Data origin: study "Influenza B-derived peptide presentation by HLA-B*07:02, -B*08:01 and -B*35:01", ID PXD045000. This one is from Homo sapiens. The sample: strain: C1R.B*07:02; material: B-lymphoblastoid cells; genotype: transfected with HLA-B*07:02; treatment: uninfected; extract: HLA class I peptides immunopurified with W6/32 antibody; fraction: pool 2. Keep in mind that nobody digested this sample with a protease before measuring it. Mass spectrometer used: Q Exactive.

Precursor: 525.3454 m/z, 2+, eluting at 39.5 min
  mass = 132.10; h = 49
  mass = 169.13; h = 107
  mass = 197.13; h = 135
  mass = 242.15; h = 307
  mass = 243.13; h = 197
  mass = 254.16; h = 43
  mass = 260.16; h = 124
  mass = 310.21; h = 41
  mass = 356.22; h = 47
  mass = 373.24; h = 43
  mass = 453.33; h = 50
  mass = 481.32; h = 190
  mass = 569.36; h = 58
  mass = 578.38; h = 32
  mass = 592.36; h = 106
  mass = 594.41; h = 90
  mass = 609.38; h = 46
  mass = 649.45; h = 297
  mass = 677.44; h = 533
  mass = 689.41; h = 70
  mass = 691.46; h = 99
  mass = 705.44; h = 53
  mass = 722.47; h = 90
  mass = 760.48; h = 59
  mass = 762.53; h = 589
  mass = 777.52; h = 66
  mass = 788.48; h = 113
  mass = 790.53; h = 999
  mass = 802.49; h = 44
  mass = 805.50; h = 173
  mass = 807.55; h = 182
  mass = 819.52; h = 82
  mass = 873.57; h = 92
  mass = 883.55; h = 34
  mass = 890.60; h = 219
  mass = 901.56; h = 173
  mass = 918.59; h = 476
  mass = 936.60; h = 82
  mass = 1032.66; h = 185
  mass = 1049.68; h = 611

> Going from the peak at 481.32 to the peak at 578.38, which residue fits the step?
The step is 97.06; proline (P) has residue mass 97.05 and matches it.

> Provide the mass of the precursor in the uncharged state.
1048.676 Da, i.e. (m/z − 1.00728) × 2.

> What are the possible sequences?
RPKVPVLQL
Probability correct: 0.99

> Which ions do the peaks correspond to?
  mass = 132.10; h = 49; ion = y1
  mass = 169.13; h = 107; ion = int. VP-CO
  mass = 197.13; h = 135; ion = int. VP
  mass = 242.15; h = 307; ion = y2-H2O
  mass = 243.13; h = 197; ion = y2-NH3
  mass = 254.16; h = 43; ion = b2
  mass = 260.16; h = 124; ion = y2
  mass = 310.21; h = 41; ion = int. PVL
  mass = 356.22; h = 47; ion = y3-NH3
  mass = 373.24; h = 43; ion = y3
  mass = 453.33; h = 50; ion = a4
  mass = 481.32; h = 190; ion = b4
  mass = 569.36; h = 58; ion = y5
  mass = 578.38; h = 32; ion = b5
  mass = 592.36; h = 106; ion = none
  mass = 594.41; h = 90; ion = none
  mass = 609.38; h = 46; ion = none
  mass = 649.45; h = 297; ion = a6
  mass = 677.44; h = 533; ion = b6
  mass = 689.41; h = 70; ion = none
  mass = 691.46; h = 99; ion = none
  mass = 705.44; h = 53; ion = none
  mass = 722.47; h = 90; ion = none
  mass = 760.48; h = 59; ion = none
  mass = 762.53; h = 589; ion = a7
  mass = 777.52; h = 66; ion = none
  mass = 788.48; h = 113; ion = none
  mass = 790.53; h = 999; ion = b7
  mass = 802.49; h = 44; ion = none
  mass = 805.50; h = 173; ion = none
  mass = 807.55; h = 182; ion = none
  mass = 819.52; h = 82; ion = none
  mass = 873.57; h = 92; ion = none
  mass = 883.55; h = 34; ion = none
  mass = 890.60; h = 219; ion = none
  mass = 901.56; h = 173; ion = b8-NH3
  mass = 918.59; h = 476; ion = b8
  mass = 936.60; h = 82; ion = none
  mass = 1032.66; h = 185; ion = none
  mass = 1049.68; h = 611; ion = precursor

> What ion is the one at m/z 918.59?
The peak at m/z 918.59 is the ion b8, which here means the first 8 residues (RPKVPVLQ), charge 1+.

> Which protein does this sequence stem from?
Methionine--tRNA ligase, cytoplasmic (MARS1, P56192), residues 45 to 53.

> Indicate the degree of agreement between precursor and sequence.
With a calculated m/z of 525.3451, the error comes to +0.5 ppm.

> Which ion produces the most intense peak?
m/z 790.53 represents b7, namely the first 7 residues (RPKVPVL), charge 1+.